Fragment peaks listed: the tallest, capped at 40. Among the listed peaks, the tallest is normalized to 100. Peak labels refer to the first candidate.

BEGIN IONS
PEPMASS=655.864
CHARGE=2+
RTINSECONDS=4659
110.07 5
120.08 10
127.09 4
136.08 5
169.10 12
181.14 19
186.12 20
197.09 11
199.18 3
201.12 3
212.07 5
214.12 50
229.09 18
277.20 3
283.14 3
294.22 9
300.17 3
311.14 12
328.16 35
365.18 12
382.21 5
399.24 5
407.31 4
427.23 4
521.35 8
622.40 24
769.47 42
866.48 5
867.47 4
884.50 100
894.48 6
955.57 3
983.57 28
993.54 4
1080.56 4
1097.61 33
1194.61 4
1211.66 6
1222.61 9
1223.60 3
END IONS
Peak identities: 120.08 -> imm. F, 181.14 -> y_1+, 186.12 -> a_2+, 197.09 -> b_2-NH3+, 214.12 -> b_2+, 229.09 -> internal-NN, 277.20 -> y_2-NH3+, 294.22 -> y_2+, 300.17 -> a_3+, 311.14 -> b_3-NH3+, 328.16 -> b_3+, 399.24 -> a_4+, 407.31 -> y_3+, 427.23 -> b_4+, 521.35 -> y_4+, 622.40 -> y_5+, 769.47 -> y_6+, 866.48 -> y_7-H2O+, 867.47 -> y_7-NH3+, 884.50 -> y_7+, 983.57 -> y_8+, 1097.61 -> y_9+, 1211.66 -> y_10+
Match: VNNVDFTNIIR(+6.02), 0.99
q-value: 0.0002
Protein's organism: Homo sapiens
Residues the ladder does not order: none

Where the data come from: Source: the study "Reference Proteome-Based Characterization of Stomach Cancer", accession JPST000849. The sample is from Homo sapiens. Sample conditions: strain: SNU-16; material: cells; health: stomach cancer; fraction: fraction 6. The proteins had been digested by trypsin. Run on Q Exactive, fragmented with HCD.